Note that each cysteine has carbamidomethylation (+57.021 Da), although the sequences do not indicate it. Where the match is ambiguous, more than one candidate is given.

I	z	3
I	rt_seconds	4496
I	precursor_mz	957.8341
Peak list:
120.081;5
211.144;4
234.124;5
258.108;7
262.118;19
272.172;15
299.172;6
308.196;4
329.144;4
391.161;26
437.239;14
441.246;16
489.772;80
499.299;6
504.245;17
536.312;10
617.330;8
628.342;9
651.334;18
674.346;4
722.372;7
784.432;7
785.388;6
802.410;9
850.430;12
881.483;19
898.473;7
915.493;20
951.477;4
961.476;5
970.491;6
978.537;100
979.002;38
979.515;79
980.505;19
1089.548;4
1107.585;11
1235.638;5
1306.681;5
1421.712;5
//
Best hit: NFEILGQLPPLEVDAQEPPGVENIPR (confidence 0.99)
Mods: none
Molecular formula: C129H203N33O41
Theoretical neutral mass: 2870.4814 Da
Precursor mass error: -0.3 ppm
Matched intensity: 80%
Backbone bonds with an ion: 17 of 25
Precursor neutral mass: 2870.480 Da
Stretches of unproven order: N1-F2, P9-V13, G20-V21, N23-I24, P25-R26
Identified fragments:
mz,ion
120.081,imm. F
211.144,internal LP
234.124,a2+
258.108,internal QE
262.118,b2+
272.172,y2+
299.172,internal LGQ
308.196,internal LPP
329.144,internal AQE
391.161,b3+
437.239,internal PPLE
441.246,y8++
489.772,y9++
499.299,y4+
504.245,b4+
536.312,internal PPLEV
617.330,b5+
628.342,y5+
651.334,internal PPLEVD
674.346,b6+
784.432,y7+
785.388,b7-NH3+
802.410,b7+
881.483,y8+
898.473,b8-NH3+
915.493,b8+
970.491,y18-NH3++
978.537,y9+
979.002,y18++
1107.585,y10+
1235.638,y11+
1306.681,y12+
1421.712,y13+

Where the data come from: Sample origin: Homo sapiens. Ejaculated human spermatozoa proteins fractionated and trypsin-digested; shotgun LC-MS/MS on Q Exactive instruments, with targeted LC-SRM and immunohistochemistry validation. The sample: material: ejaculated spermatozoa. Proteolysis was carried out with trypsin. Peptide fragmentation: HCD.